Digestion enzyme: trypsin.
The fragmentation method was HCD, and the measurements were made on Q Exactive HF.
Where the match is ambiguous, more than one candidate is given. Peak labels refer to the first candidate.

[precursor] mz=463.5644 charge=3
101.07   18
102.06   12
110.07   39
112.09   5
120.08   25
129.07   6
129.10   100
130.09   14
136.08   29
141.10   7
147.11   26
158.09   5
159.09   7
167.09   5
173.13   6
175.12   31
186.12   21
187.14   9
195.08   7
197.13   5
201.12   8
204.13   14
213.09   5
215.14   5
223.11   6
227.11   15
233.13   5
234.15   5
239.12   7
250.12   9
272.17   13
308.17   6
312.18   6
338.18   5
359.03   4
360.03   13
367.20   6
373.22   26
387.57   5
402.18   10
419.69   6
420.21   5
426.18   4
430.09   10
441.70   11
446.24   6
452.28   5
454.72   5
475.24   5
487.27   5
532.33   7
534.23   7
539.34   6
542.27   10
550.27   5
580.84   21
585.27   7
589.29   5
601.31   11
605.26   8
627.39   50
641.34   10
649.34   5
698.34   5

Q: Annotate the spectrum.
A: 110.07 is Imm-H; 112.09 is Imm-R-NH3; 136.08 is Imm-Y; 158.09 is y1-NH3; 175.12 is y1; 308.17 is b3; 373.22 is y3; 487.27 is y4; 542.27 is b5; 601.31 is y5; 641.34 is b6

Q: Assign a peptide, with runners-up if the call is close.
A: LGHYAVM(ox)NNPTR
Conf.: 0.99